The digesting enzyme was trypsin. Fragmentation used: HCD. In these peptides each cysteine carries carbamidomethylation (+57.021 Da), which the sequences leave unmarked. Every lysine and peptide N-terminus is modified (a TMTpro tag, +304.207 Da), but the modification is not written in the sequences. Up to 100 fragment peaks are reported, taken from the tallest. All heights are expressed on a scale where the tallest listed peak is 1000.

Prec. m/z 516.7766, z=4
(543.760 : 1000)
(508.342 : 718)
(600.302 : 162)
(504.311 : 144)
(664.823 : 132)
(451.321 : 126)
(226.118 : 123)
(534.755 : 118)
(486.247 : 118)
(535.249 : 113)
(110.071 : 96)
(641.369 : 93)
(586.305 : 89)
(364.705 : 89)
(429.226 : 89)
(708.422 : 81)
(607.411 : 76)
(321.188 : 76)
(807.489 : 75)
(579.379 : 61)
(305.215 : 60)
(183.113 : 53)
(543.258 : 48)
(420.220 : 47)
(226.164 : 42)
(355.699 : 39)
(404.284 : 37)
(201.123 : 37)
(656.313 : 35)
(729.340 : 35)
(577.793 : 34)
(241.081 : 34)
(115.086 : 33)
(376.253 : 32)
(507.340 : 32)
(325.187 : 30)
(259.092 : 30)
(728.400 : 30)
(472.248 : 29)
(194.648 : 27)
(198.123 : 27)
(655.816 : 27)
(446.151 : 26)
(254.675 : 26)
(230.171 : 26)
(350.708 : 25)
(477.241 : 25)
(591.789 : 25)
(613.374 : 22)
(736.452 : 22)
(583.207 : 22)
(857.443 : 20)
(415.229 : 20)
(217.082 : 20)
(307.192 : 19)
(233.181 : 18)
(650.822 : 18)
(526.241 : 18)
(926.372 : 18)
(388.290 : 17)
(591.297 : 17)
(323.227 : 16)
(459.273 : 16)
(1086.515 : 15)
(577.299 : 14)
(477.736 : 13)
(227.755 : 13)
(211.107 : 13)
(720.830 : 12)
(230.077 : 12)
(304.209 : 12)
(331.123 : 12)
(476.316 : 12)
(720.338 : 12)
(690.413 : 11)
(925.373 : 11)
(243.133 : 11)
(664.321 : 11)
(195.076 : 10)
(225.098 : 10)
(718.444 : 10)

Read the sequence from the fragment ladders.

Precursor record: m/z 516.7766 | charge 4+ | neutral mass 2063.077 Da.

y series from the C-terminal end, starting value H2O + H+ (19.018):
y1 451.321: +432.303 = K(+304.21)
y2 508.342: +57.021 = G
y3 607.411: +99.069 = V
y4 736.452: +129.041 = E
The gap from the last y ion to the whole peptide (MH+) is 1327.63, which corresponds to a gap (residues unknown)

Start at 1.007 (a proton) and follow the b series from the N-terminus:
b1 376.253: +375.246 = A with the terminal +304.21
b2 504.311: +128.058 = Q
b3 641.369: +137.058 = H
b4 728.400: +87.031 = S
b5 857.443: +129.043 = E
b7 1086.515: +229.072 = maybe D + N; order not shown

Given the precursor mass, the b ion at 1086.515 and the y ion at 736.452 break bonds that are 242.12 apart: maybe E + L/I; order not shown

From these steps alone: AQHSE[229.072 Da][242.12 Da]EVGK.

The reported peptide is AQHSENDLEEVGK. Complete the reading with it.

229.072: ND, 229.070 by calculation
242.12: LE, 242.127 by calculation
The whole peptide comes to 2063.078 Da, against 2063.077 measured.

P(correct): 99%
Assigned peaks: [(110.071, "imm. H"), (217.082, "int SE"), (225.098, "int HS"), (226.164, "y1^2"), (230.077, "int ND"), (241.081, "int EE-H2O"), (243.133, "int LE"), (254.675, "y2^2"), (259.092, "int EE"), (304.209, "y3^2"), (305.215, "cleaved tag"), (321.188, "b3^2"), (331.123, "int SEN"), (355.699, "b4-H2O^2"), (364.705, "b4^2"), (376.253, "b1"), (420.220, "b5-H2O^2"), (429.226, "b5^2"), (446.151, "int SEND"), (451.321, "y1"), (476.316, "a2"), (477.241, "b6-H2O^2"), (477.736, "b6-NH3^2"), (486.247, "b6^2"), (504.311, "b2"), (508.342, "y2"), (534.755, "b7-H2O^2"), (535.249, "b7-NH3^2"), (543.760, "b7^2"), (591.297, "b8-H2O^2"), (591.789, "b8-NH3^2"), (600.302, "b8^2"), (607.411, "y3"), (613.374, "a3"), (641.369, "b3"), (655.816, "b9-H2O^2"), (656.313, "b9-NH3^2"), (664.823, "b9^2"), (718.444, "y4-H2O"), (720.338, "b10-H2O^2"), (720.830, "b10-NH3^2"), (728.400, "b4"), (729.340, "b10^2"), (736.452, "y4"), (857.443, "b5"), (1086.515, "b7")]